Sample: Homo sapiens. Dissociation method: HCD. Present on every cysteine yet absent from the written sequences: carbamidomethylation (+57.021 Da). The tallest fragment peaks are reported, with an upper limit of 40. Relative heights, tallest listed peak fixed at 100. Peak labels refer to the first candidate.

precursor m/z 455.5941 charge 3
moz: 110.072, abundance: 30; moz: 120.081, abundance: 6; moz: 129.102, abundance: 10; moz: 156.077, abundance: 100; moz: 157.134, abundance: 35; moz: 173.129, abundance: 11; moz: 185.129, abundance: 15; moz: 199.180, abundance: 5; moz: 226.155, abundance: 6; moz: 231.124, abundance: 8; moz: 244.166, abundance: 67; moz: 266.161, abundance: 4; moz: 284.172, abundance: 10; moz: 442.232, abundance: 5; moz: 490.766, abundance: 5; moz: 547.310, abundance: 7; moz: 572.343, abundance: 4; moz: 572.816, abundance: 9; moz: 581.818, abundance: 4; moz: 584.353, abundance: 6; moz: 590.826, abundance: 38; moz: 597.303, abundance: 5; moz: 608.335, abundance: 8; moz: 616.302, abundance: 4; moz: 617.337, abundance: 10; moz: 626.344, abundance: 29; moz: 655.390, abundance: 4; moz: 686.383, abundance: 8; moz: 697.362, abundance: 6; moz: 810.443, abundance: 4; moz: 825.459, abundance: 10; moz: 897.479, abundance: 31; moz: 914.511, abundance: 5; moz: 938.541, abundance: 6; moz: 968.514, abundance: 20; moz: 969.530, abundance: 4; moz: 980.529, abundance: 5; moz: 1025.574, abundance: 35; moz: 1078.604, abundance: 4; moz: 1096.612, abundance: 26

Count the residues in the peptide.
12 amino acid residues.

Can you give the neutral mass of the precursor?
Mass (neutral) 1363.760 Da, computed as (m/z − 1.00728) × 3.

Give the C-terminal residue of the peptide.
Histidine, H.

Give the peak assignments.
[(110.072, "imm(H)"), (156.077, "y1"), (157.134, "a2"), (185.129, "b2"), (244.166, "a3"), (266.161, "y2-18"), (284.172, "y2"), (442.232, "internal PTDK"), (490.766, "y8(2+)"), (547.310, "y9(2+)"), (581.818, "y10-18(2+)"), (590.826, "y10(2+)"), (597.303, "y5"), (617.337, "y11-18(2+)"), (626.344, "y11(2+)"), (980.529, "y8")]

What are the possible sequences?
LASLNLRPTDKH
P(correct): 99%

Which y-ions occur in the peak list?
y1, y2, y5, y8, y9, y10 and y11.

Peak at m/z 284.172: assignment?
The ion observed at m/z 284.172 is y2. It represents the last 2 residues (KH), charge 1+.

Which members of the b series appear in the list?
b2.

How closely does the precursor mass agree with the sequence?
The expected m/z is 455.5930, making the error +2.4 ppm.